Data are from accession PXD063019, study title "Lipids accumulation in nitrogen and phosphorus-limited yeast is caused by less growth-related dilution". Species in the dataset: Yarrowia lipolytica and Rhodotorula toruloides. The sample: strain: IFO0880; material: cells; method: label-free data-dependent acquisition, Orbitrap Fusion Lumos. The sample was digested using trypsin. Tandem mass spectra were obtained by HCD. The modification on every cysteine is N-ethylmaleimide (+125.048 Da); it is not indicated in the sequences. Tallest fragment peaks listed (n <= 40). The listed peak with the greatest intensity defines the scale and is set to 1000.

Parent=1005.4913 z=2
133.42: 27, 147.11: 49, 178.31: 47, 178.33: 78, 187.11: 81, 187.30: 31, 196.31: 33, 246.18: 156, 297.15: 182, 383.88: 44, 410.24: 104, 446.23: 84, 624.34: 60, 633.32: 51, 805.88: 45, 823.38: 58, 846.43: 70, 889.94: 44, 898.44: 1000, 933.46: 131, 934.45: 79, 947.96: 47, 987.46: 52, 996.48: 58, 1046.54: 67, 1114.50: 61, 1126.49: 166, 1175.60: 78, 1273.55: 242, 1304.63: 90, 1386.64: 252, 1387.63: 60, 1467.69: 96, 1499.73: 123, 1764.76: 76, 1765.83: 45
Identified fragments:
147.11  y1
246.18  y2
633.32  y6
898.44  y8
1126.49  y9
1273.55  y10
1386.64  y11
1499.73  y12
947.96  y16^2+
624.34  b6
805.88  y13-NH3^2+
889.94  y15-NH3^2+
187.11  a2
996.48  precursor-H2O^2+
297.15  internal-PAQ
410.24  internal-PAQL
Candidates, best first:
* DVPAQLLFCHQGQSDVK (99%)
Mods: only the fixed ones | Molecular formula: C88H136N24O28S | Monoisotopic mass: 2008.9677 Da | Bond coverage: 9 of 16 | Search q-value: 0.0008 | Precursor neutral mass: 2008.968 Da | Residues the ladder does not order: V2-Q5, H10-Q11, G12-D15